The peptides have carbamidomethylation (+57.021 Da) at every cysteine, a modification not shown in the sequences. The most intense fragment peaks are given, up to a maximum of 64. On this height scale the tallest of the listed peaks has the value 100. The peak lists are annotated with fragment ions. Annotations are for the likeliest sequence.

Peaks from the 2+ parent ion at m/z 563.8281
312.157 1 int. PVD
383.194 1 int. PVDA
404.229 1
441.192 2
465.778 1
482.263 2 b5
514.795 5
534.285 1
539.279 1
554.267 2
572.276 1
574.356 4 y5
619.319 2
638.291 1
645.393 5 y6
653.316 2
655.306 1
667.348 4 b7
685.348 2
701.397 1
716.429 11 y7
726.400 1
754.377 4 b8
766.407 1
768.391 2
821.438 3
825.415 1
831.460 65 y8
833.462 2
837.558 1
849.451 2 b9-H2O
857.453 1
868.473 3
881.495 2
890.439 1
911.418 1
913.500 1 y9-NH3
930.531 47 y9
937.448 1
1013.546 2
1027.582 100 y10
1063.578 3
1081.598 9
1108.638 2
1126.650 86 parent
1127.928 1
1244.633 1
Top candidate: VPVDAANSLIK 99%
PTMs: none
Monoisotopic mass: 1125.6394 Da
Explained intensity: 84%
Bonds covered: 8 of 10
Order not shown by the fragments: L9-K11

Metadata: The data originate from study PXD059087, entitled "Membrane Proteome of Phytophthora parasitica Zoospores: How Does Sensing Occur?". Sample organism: Phytophthora nicotianae. Sample details: material: zoospore flagella membrane fraction; time: zoospore stage; medium: V8 liquid medium, then 2% water agar for 7 days, zoospores released in water; extract: membrane-enriched (Mem-PER), SDS-PAGE gel band in-gel tryptic digest. The protein sample was treated with trypsin for digestion. These spectra were measured on timsTOF Pro.